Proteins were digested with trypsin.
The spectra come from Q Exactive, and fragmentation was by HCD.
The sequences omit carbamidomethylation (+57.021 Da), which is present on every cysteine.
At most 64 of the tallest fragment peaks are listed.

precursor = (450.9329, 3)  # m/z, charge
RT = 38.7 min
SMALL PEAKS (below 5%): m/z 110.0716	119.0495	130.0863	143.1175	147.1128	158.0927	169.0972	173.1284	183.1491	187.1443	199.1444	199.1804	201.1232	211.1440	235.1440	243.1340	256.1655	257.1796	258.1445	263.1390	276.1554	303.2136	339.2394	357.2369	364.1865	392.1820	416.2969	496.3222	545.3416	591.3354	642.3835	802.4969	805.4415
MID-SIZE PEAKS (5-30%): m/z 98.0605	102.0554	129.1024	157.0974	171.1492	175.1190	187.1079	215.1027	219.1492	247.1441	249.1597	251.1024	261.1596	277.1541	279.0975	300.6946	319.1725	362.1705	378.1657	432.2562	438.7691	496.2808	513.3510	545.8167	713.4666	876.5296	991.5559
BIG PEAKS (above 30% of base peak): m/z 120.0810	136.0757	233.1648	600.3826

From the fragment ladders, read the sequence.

The precursor at m/z 450.9329, charge 3+, has a neutral mass of 1349.777 Da.

y ions read from the C-terminal end; the starting point is water plus a proton (19.018):
y1 175.1190: +156.1012 = R
y2 303.2136: +128.0946 = K
y3 416.2969: +113.0833 = L/I
y4 513.3510: +97.0541 = P
y5 600.3826: +87.0316 = S
y6 713.4666: +113.0840 = L/I
y7 876.5296: +163.0630 = Y
y8 991.5559: +115.0263 = D
Last y ion to whole peptide (MH+): 359.23 = residues left unassigned

From these steps alone: [gap 359.23]DYLSPLKR. Read L as L or I.

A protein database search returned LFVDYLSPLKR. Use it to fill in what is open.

- LFV: calculated 359.221, observed 359.23
Total: 1349.771 Da calculated, 1349.777 Da from the precursor.

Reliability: 99%
Assignments: 120.0810 F immonium, 136.0757 Y immonium, 158.0927 y1-NH3, 173.1284 internal LS-CO, 175.1190 y1, 183.1491 internal PL-CO, 187.1079 internal VD-CO, 201.1232 internal LS, 211.1440 internal PL, 215.1027 internal VD, 219.1492 internal FV-CO, 233.1648 a2, 247.1441 internal FV, 249.1597 internal YL-CO, 251.1024 internal DY-CO, 257.1796 y4++, 261.1596 b2, 277.1541 internal YL, 279.0975 internal DY, 300.6946 y5++, 303.2136 y2, 339.2394 internal PLK, 357.2369 y6++, 362.1705 internal FVD, 364.1865 internal YLS, 378.1657 internal VDY, 392.1820 internal DYL, 416.2969 y3, 438.7691 y7++, 496.2808 y8++, 496.3222 y4-NH3, 513.3510 y4, 545.8167 y9++, 600.3826 y5, 713.4666 y6, 876.5296 y7, 991.5559 y8